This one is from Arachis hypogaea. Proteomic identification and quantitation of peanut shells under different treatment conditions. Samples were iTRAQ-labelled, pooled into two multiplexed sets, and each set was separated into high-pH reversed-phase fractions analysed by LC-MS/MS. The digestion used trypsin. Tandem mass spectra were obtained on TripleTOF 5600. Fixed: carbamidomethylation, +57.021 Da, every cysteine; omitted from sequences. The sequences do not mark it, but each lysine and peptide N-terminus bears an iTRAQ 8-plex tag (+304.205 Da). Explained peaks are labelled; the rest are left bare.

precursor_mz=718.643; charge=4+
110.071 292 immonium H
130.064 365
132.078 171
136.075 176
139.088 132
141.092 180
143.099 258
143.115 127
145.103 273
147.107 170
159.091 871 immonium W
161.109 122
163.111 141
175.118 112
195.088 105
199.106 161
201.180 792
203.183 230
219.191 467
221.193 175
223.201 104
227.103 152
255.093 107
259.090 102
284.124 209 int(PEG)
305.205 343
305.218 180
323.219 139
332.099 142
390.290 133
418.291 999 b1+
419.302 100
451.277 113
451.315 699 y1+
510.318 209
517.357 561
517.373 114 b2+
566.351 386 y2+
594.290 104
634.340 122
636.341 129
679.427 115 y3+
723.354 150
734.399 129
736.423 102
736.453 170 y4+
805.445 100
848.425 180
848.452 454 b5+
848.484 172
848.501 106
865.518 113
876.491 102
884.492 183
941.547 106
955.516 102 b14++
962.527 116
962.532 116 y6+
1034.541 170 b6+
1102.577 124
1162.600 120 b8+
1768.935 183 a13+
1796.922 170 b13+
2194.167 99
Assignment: LVCGNWAGHLRPMIPEGLDK
ID confidence: 0.99
Monoisotopic mass: 2870.5509 Da
Matched intensity: 37%
Bond coverage: 11 of 19
Taxon: Arachis hypogaea
Order not shown by the fragments: C3-N5, A7-G8, H9-M13, P15-E16